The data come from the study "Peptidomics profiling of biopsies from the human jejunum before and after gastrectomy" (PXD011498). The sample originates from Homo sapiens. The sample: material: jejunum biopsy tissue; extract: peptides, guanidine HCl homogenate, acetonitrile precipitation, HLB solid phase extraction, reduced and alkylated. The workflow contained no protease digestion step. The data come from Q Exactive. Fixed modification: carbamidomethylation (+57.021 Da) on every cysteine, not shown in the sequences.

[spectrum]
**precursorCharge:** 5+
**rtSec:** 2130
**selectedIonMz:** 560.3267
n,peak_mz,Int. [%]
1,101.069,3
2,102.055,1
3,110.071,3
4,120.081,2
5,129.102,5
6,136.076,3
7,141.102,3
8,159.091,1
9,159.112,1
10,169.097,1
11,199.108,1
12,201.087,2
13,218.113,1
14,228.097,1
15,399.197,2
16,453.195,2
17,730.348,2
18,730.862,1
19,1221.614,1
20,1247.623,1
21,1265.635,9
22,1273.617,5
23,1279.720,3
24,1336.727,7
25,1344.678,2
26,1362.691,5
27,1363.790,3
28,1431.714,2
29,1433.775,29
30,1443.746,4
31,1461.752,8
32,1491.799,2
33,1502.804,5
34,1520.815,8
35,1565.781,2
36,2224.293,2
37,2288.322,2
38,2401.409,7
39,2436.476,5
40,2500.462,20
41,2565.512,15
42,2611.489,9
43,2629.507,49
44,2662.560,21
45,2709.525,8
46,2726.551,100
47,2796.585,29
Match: APEVLPKPRM[+15.9949]RGLLARRLRNHMAV
Probability correct: 0.30
Runners-up: APEVLPKPRMRGLLARRLRNHM[+15.9949]AV (0.30); another sequence or form (0.40)
Observed mass: 2796.597 Da
Peaks accounted for, assuming the first:
* 2288.32 = y_19
* 2401.41 = y_20
* 2500.46 = y_21
* 2629.51 = y_22
* 2726.55 = y_23
* 1363.79 = y_23^2
* 169.10 = b_2
* 2436.48 = y_21-CH4SO
* 2565.51 = y_22-CH4SO
* 2611.49 = y_22-H2O
* 2709.53 = y_23-NH3
* 2662.56 = b_23-H2O
* 141.10 = a_2
* 102.06 = immonium E
* 110.07 = immonium H